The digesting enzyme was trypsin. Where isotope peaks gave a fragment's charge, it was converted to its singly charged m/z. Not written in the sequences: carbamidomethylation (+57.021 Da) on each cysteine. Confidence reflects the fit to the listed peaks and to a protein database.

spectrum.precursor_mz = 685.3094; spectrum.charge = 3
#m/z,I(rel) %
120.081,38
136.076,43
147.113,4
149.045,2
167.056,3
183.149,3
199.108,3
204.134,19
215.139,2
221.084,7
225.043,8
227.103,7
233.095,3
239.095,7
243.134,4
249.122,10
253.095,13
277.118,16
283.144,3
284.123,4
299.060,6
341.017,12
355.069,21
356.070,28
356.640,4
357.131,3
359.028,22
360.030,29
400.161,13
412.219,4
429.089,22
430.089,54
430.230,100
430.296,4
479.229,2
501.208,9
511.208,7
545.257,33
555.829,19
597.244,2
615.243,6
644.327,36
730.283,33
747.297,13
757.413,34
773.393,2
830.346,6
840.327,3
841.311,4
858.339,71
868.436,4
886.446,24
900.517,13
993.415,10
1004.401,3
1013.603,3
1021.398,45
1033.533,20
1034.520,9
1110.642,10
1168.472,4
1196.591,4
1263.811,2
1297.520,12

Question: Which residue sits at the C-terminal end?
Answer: K = lysine.

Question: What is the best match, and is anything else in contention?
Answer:
- DHFTNDQYFELVDPEGK	very high, 99%

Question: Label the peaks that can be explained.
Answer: 120.081: F immonium, 136.076: Y immonium, 147.113: y1+, 199.108: int. PE-CO, 204.134: y2+, 215.139: int. EL-CO, 227.103: int. PE, 243.134: int. EL, 249.122: int. FT, 253.095: b2+, 277.118: int. FE, 284.123: int. PEG, 356.640: b6-H2O++, 357.131: b6-NH3++, 400.161: b3+, 412.219: y4-H2O+, 430.230: y4+, 501.208: b4+, 511.208: b8++, 545.257: y5+, 597.244: b5-H2O+, 615.243: b5+, 644.327: y6+, 730.283: b6+, 757.413: y7+, 830.346: a7+, 840.327: b7-H2O+, 841.311: b7-NH3+, 858.339: b7+, 868.436: y8-H2O+, 886.446: y8+, 1021.398: b8+, 1033.533: y9+, 1168.472: b9+, 1196.591: y10+, 1297.520: b10+